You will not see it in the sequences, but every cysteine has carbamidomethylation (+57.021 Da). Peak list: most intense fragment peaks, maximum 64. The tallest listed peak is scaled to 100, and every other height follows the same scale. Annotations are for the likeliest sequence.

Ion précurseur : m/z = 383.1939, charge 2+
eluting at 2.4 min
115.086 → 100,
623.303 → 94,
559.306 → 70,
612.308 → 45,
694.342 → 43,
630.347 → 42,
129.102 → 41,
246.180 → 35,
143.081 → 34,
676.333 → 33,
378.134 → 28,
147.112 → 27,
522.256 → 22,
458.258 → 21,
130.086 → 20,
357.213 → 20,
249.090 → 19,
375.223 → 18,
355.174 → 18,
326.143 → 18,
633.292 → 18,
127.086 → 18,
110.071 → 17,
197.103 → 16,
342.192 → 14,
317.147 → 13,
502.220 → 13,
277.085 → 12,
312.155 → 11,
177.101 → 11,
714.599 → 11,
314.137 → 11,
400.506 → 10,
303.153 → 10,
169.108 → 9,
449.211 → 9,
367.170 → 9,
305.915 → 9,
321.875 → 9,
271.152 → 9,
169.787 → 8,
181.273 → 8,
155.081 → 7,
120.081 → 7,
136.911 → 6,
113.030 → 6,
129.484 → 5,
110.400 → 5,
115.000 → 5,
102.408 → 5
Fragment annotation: y1 147.112, y2 246.180, y3 375.223, y4 522.256, y5 623.303, y5^2+ 312.155, y6 694.342, b2 143.081, y1-H2O 129.102, y1-NH3 130.086, y3-H2O 357.213, y4-CH4SO 458.258, y5-CH4SO 559.306, y5-H2O^2+ 303.153, y6-CH4SO 630.347, y6-H2O 676.333, a2 115.086, TM(ox) internal 249.090, M(ox)E internal 277.085, TM(ox)E internal 378.134
Possible identities:
* AATM(ox)EVK [99%]
Elemental formula: C31H56N8O12S | Theoretical neutral mass: 764.3738 Da | Precursor error: -0.8 ppm | Intensity explained: 67% | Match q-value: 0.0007

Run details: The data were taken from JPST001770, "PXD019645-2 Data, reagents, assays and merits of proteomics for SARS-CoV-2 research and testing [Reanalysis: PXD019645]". Digested with trypsin. The spectra were recorded on Orbitrap Fusion Lumos.